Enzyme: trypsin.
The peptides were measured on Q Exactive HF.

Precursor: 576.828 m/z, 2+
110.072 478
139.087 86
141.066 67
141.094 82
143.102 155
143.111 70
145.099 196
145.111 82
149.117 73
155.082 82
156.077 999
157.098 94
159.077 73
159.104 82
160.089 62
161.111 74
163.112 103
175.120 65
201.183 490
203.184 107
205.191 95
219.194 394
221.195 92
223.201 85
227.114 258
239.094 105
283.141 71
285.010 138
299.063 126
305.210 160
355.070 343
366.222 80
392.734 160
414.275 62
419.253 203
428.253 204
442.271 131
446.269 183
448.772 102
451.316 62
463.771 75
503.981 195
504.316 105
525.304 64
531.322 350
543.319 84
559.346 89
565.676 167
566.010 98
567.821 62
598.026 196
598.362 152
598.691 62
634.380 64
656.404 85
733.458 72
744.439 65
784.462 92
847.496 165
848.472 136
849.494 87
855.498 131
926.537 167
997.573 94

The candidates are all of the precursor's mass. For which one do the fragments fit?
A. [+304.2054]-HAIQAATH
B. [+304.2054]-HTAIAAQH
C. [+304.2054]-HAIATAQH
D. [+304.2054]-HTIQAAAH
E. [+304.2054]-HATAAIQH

D
Series b and y, matched ions: 4 for A, 4 for B, 3 for C, 12 for D and 3 for E.

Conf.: 99%
Ions assigned: 110.072 [immonium H] | 156.077 [y(1)] | 227.114 [y(2)] | 305.210 [intact tag] | 392.734 [b(4)^2] | 414.275 [a(1)] | 428.253 [b(5)^2] | 442.271 [b(1)] | 463.771 [b(6)^2] | 525.304 [b(2)-H2O] | 543.319 [b(2)] | 567.821 [prec-H2O^2] | 656.404 [b(3)] | 784.462 [b(4)] | 855.498 [b(5)] | 926.537 [b(6)] | 997.573 [b(7)]